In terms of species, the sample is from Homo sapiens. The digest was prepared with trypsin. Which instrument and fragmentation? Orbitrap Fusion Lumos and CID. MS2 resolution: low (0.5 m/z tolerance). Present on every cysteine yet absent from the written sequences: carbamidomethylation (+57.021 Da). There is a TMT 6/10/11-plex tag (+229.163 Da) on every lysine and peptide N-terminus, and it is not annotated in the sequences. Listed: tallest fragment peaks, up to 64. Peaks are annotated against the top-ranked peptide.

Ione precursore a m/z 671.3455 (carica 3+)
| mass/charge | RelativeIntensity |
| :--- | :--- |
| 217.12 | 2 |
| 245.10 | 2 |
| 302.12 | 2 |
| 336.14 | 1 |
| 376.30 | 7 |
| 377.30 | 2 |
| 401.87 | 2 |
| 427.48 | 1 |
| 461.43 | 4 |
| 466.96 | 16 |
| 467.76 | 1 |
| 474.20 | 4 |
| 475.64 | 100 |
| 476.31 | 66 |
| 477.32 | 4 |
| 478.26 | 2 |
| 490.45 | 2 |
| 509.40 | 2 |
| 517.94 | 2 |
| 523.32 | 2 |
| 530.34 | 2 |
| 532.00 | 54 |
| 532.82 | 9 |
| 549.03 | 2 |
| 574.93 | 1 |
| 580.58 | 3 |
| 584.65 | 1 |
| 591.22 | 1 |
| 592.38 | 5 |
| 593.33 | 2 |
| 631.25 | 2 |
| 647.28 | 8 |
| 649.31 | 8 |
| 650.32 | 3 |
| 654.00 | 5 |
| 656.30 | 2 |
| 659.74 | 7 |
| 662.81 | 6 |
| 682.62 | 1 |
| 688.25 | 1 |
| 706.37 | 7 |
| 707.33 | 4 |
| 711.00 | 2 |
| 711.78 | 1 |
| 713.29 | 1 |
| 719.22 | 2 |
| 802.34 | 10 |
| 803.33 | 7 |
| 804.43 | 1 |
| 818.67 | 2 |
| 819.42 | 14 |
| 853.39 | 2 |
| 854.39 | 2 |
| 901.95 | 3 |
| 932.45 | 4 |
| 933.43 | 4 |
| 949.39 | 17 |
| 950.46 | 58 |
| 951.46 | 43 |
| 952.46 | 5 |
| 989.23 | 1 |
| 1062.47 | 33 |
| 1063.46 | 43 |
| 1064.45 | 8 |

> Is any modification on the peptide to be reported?
The answer is no.

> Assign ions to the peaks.
376.30 [y1]; 377.30 [y1 M+1]; 466.96 [y7-H2O++]; 475.64 [y7++]; 532.00 [b7++]; 592.38 [y3]; 593.33 [y3 M+1]; 649.31 [y4]; 650.32 [y4 M+1]; 662.81 [y10++]; 706.37 [y5]; 707.33 [y5 M+1]; 802.34 [b5]; 803.33 [b5 M+1]; 949.39 [b6]; 950.46 [y7]; 951.46 [y7 M+1]; 1062.47 [b7]; 1063.46 [y8]; 1064.45 [y8 M+1]

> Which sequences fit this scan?
MDDPNFIPFGGDTK
Posterior probability: 99%